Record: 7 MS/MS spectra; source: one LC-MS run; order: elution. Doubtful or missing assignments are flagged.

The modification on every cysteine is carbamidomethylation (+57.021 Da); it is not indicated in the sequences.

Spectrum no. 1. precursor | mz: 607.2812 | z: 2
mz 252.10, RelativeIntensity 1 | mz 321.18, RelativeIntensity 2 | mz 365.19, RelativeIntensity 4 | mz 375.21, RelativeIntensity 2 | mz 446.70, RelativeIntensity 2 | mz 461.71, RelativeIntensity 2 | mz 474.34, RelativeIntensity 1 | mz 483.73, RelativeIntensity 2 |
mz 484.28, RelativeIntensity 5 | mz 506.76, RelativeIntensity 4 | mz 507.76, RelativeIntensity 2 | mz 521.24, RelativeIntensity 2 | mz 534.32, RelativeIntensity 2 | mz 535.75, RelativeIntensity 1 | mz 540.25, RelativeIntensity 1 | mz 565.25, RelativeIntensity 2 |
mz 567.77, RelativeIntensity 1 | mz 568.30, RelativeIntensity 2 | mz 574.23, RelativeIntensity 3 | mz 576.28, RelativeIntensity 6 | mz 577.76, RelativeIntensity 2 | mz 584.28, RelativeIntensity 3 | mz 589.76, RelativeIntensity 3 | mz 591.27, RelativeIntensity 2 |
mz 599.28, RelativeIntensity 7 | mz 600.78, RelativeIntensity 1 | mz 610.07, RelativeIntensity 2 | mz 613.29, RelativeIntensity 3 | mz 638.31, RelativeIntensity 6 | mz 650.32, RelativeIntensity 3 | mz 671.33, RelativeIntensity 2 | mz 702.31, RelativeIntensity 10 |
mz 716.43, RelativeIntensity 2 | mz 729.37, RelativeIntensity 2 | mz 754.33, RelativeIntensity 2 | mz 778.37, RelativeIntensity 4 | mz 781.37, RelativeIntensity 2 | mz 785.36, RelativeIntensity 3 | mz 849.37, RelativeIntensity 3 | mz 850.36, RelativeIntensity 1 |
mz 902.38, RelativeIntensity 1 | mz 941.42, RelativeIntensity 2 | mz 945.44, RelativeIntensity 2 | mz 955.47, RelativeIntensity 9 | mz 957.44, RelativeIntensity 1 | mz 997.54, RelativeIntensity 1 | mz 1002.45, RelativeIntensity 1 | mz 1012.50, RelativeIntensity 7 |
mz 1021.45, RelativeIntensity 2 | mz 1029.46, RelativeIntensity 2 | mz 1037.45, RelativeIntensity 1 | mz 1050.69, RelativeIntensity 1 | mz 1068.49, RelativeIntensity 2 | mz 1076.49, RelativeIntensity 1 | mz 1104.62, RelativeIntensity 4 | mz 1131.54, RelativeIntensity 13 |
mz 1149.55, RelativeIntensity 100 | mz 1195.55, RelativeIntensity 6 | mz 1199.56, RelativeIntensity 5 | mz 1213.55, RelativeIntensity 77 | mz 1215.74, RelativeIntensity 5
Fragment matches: 702.31 = y5; 849.37 = y6 +F; 1076.49 = y9 +GGL; 365.19 = b4; 778.37 = b7 +FHE; 446.70 = b8^2+ +N; 945.44 = y7-NH3; 1002.45 = y8-NH3; 1012.50 = y9-CH4SO; 1021.45 = b9-H2O; 1213.55 = p
Likeliest peptide: HGGLFHENM[+15.9949]R, 0.90
Mods: oxidation on M9
Elemental formula: C51H76N18O15S
Backbone bonds with an ion: 5 of 9
Species: Homo sapiens
Residues whose order the peaks leave open: G2-L4, H6-E7, M9-R10

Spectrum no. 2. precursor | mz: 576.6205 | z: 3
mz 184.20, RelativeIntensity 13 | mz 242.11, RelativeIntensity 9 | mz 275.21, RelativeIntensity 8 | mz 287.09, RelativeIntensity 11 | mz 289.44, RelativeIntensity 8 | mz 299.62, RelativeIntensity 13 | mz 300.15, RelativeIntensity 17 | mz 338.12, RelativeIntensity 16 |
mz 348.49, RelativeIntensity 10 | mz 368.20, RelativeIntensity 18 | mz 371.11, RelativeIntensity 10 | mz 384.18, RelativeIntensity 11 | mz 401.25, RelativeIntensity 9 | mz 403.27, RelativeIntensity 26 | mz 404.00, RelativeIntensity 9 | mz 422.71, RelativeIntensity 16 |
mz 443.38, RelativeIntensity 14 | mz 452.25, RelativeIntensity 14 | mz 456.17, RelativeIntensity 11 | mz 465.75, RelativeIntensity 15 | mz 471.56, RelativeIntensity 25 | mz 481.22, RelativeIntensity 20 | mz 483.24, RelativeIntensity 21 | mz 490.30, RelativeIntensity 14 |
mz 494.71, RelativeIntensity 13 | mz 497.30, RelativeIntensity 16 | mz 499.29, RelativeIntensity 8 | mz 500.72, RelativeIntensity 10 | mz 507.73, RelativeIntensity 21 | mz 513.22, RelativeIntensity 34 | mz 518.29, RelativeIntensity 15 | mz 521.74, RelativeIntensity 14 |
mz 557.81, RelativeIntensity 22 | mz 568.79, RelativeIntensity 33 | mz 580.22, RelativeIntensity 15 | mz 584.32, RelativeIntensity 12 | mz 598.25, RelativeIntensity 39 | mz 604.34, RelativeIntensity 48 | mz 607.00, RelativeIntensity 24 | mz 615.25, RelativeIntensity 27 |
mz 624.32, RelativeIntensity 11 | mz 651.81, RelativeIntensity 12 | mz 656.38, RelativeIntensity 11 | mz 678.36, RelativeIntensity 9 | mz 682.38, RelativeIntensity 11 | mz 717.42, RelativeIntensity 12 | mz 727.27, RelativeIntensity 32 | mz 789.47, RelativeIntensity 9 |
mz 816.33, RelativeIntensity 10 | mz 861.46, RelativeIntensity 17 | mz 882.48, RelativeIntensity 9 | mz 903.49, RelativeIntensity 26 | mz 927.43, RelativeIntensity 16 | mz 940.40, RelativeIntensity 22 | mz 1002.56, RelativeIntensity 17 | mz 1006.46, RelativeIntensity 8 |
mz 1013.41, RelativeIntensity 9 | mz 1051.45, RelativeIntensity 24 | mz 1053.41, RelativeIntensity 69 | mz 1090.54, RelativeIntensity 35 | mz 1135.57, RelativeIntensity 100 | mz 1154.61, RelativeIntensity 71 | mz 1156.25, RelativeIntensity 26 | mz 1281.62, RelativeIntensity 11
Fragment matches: 275.21 = y2 +KK; 403.27 = y3 +Q; 490.30 = y4 +S; 604.34 = y5 +N; 717.42 = y6 +L; 903.49 = y8 +DA; 452.25 = y8^2+; 1002.56 = y9 +V; 456.17 = b4; 598.25 = b6 +AA; 299.62 = b6^2+; 940.40 = b9 +QVD; 580.22 = b6-H2O
Likeliest peptide: HGTCAAQVDALNSQKK, 0.99
Mods: only the fixed ones
Elemental formula: C70H118N24O25S
Backbone bonds with an ion: 10 of 15
Species: Homo sapiens
Residues whose order the peaks leave open: H1-C4

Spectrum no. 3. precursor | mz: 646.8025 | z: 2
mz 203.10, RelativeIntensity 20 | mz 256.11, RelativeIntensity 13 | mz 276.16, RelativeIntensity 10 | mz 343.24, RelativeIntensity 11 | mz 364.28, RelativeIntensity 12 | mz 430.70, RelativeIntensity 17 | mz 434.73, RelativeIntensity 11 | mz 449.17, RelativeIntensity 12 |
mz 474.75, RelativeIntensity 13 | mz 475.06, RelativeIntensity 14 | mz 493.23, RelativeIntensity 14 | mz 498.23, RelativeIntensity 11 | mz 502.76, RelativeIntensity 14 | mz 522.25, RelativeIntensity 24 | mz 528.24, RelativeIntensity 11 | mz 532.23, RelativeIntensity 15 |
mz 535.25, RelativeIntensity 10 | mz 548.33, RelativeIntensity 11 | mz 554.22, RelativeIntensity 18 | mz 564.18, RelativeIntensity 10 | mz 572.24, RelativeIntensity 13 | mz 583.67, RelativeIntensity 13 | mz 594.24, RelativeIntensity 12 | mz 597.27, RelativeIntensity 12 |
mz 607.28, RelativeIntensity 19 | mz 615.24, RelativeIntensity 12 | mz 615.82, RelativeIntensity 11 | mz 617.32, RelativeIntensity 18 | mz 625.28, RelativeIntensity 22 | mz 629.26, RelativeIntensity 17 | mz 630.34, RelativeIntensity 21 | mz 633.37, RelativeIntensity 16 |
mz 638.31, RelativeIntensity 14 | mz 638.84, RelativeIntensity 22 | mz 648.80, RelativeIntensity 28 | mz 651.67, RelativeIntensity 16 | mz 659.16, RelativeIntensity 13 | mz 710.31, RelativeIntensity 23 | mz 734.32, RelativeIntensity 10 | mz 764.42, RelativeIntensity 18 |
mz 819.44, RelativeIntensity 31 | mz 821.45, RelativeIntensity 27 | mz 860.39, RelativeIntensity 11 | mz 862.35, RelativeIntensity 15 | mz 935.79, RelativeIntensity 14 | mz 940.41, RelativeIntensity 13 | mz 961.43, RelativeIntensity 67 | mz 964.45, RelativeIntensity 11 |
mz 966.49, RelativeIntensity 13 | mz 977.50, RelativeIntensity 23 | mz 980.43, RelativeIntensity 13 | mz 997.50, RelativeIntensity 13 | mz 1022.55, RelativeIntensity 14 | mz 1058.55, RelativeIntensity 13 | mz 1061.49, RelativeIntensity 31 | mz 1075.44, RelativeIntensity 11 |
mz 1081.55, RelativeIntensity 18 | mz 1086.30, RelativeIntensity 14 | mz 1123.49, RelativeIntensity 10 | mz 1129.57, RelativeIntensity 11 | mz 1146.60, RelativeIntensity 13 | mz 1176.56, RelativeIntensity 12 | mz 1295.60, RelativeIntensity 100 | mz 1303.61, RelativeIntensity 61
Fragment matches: 860.39 = y7; 430.70 = y7^2+; 961.43 = y8 +T; 522.25 = y9-NH3^2+
Likeliest peptide: MTVTDQVNCPK, 0.60; anything else, 0.40

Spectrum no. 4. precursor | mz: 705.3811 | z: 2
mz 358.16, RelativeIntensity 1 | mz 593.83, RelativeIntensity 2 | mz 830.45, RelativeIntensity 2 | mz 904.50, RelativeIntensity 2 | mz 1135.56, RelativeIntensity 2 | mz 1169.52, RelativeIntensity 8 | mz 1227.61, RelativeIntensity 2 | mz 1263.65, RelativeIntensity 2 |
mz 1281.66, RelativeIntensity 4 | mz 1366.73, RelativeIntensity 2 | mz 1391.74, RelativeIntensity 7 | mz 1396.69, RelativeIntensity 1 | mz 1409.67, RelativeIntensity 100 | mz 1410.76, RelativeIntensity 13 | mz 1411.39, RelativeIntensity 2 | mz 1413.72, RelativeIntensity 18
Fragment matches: 904.50 = b8; 1135.56 = b10 +AC; 1263.65 = b11 +K
Likeliest peptide: TRFISLGEACKK, 0.90
Mods: only the fixed ones
Elemental formula: C61H104N18O18S
Backbone bonds with an ion: 3 of 11
Species: Homo sapiens
Residues whose order the peaks leave open: T1-E8, A9-C10

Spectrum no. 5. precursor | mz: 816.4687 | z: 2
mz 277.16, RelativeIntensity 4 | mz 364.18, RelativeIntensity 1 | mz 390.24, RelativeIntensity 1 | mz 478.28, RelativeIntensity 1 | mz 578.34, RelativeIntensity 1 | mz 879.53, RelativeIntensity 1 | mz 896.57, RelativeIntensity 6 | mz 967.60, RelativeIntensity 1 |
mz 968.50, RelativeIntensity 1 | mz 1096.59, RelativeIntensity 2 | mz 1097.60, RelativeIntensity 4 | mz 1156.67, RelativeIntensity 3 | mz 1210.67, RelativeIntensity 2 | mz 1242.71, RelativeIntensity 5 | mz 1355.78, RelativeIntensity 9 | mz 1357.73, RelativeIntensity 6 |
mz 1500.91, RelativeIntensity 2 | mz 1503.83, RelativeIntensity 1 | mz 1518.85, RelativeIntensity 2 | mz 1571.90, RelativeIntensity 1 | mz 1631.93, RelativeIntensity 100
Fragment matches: 896.57 = y8; 967.60 = y9 +A; 578.34 = y11^2+ +GM; 1242.71 = y12 +S; 1355.78 = y13 +I; 1518.85 = y14 +Y; 277.16 = b2 +IY; 390.24 = b3 +I; 1357.73 = b13; 1631.93 = p
Likeliest peptide: IYISGMAPRPSLAKK, 0.99
Mods: none
Elemental formula: C74H126N20O19S
Backbone bonds with an ion: 7 of 14
Species: Homo sapiens
Residues whose order the peaks leave open: G5-M6, P8-A13

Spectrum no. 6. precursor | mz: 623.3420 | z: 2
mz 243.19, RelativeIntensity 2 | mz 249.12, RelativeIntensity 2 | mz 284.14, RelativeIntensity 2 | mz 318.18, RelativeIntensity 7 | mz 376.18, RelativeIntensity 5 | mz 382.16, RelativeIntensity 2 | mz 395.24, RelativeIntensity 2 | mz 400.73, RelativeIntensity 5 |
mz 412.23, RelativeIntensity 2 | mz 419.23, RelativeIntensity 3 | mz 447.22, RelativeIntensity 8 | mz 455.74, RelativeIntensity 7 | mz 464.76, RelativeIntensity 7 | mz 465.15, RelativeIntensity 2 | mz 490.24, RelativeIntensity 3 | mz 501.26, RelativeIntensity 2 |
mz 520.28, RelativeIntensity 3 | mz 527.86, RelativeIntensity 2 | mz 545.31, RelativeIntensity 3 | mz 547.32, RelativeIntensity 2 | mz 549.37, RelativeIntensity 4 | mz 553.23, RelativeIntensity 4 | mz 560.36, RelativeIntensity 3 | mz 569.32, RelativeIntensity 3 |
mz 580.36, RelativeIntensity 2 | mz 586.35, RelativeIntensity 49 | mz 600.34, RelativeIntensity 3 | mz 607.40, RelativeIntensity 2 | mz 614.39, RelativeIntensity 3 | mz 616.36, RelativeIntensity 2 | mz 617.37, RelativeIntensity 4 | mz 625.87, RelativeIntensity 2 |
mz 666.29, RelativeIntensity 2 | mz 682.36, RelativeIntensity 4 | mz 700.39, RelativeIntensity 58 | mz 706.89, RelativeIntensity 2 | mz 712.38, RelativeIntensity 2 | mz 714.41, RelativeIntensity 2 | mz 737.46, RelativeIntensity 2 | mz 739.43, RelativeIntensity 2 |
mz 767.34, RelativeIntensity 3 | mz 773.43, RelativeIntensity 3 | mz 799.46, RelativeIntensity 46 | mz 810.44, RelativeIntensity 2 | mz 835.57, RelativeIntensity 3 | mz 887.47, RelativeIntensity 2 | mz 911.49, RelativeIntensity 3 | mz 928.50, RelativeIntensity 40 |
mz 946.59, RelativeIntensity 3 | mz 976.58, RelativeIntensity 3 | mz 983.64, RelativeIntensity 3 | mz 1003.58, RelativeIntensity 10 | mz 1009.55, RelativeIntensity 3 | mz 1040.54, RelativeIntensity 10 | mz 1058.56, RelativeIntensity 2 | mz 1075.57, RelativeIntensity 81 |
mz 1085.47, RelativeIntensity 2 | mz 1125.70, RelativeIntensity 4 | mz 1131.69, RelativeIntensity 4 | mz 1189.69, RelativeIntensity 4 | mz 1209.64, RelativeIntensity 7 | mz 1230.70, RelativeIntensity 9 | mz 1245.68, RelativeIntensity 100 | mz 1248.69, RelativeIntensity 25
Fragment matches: 586.35 = y4; 700.39 = y5 +N; 799.46 = y6 +V; 928.50 = y7 +E; 464.76 = y7^2+; 1075.57 = y8 +F; 318.18 = b3 +GLF; 447.22 = b4 +E; 569.32 = y4-NH3; 455.74 = y7-H2O^2+; 1245.68 = p; 284.14 = int(PW); 376.18 = int(FEV); 412.23 = int(PWK)
Likeliest peptide: GLFEVNPWKR, 0.99
Mods: none
Elemental formula: C59H88N16O14
Backbone bonds with an ion: 5 of 9
Species: Homo sapiens
Residues whose order the peaks leave open: G1-L2, P7-R10

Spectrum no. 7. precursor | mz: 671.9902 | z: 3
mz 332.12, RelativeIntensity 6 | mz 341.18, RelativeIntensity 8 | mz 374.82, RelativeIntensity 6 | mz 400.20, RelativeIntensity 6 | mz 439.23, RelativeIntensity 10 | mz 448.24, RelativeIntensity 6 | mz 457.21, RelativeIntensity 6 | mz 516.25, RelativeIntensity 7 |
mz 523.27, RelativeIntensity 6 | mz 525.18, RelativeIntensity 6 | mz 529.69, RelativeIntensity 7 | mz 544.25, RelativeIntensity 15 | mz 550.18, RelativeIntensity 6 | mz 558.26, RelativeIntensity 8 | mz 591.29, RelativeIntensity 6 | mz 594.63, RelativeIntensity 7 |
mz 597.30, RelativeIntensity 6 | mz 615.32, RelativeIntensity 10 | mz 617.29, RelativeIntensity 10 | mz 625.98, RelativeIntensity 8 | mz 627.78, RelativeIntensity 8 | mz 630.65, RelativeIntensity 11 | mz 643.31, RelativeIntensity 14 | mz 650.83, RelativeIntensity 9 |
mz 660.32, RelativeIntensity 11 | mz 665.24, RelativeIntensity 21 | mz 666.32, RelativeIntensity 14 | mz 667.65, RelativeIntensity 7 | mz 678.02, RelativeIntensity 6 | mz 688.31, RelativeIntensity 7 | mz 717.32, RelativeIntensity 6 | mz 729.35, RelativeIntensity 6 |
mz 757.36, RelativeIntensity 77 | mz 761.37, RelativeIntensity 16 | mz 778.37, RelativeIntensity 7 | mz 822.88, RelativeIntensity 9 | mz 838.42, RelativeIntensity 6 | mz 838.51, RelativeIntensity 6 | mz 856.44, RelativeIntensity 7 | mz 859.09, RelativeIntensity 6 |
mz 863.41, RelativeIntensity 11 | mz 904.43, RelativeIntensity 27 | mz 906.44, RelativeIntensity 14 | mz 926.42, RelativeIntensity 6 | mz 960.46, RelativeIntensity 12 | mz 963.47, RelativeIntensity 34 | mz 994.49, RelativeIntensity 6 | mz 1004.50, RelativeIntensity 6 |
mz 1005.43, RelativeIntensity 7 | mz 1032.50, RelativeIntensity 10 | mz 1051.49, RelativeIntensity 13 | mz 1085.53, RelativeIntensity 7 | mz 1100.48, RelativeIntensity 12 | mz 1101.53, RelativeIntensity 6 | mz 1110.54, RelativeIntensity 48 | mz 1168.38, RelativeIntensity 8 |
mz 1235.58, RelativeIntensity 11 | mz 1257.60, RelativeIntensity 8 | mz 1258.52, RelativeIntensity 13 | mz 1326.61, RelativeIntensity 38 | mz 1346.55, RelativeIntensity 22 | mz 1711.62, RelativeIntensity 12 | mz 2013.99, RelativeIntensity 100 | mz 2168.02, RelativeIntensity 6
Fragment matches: 761.37 = y5; 963.47 = y7 +TT; 1110.54 = y8 +F; 1257.60 = y9 +F; 400.20 = b3 +RQD; 457.21 = b4 +G; 544.25 = b5 +S; 643.31 = b6 +V; 757.36 = b7 +N; 904.43 = b8 +F; 1051.49 = b9 +F; 558.26 = y4-NH3; 1235.58 = b11-H2O; 516.25 = a5; 615.32 = a6; 666.32 = p-NH3^3+
Likeliest peptide: RQDGSVNFFTTWQHYK, 0.99
Mods: none
Elemental formula: C92H128N26O26
Backbone bonds with an ion: 8 of 15
Species: Homo sapiens
Residues whose order the peaks leave open: R1-D3, W12-K16

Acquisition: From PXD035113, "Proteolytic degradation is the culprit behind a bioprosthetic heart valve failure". The biological source of the sample is Homo sapiens. Leaflet tissue homogenised in T-PER with protease inhibitors, acetone precipitation, urea, DTT/iodoacetamide, trypsin digestion, C18 ZipTip desalting; nanoUHPLC C18 (Bruker Fifteen column), timsTOF Pro DDA-PASEF, positive mode. The digest was prepared with trypsin.